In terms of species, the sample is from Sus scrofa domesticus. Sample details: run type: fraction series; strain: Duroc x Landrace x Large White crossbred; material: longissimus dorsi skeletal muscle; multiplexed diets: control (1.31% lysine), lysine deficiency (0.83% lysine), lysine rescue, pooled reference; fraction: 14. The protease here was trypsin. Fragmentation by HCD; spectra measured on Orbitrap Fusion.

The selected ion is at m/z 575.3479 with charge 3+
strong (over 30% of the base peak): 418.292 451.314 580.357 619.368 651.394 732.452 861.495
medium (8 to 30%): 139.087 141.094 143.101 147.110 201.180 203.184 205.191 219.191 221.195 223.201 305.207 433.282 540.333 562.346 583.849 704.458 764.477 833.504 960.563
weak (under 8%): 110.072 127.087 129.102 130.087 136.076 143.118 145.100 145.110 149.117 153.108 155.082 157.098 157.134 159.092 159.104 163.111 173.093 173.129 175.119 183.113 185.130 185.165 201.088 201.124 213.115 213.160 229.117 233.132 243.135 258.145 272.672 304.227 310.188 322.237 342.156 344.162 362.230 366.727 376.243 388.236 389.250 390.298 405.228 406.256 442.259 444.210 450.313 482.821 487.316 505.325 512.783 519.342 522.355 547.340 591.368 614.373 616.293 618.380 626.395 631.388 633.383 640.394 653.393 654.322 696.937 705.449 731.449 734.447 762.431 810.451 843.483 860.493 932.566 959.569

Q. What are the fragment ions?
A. y1 = 451.314 | y2 = 580.357 | y3 = 651.394 | y4 = 764.477 | y8^3 = 388.236 | b1 = 418.292 | b2 = 505.325 | b3 = 562.346 | b4 = 619.368 | b5 = 732.452 | b6 = 861.495 | b7 = 960.563 | y3-H2O = 633.383 | b2-H2O = 487.316 | b6-H2O = 843.483 | a1 = 390.298 | a5 = 704.458 | a6 = 833.504 | a7 = 932.566 | int(AE-CO) = 173.093 | int(VL-CO) = 185.165 | int(AE) = 201.088 | int(EV-CO) = 201.124 | int(VL) = 213.160 | int(EV) = 229.117

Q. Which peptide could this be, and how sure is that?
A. [+304.2054]-ISGGLEVLAEK[+304.2054] - 0.99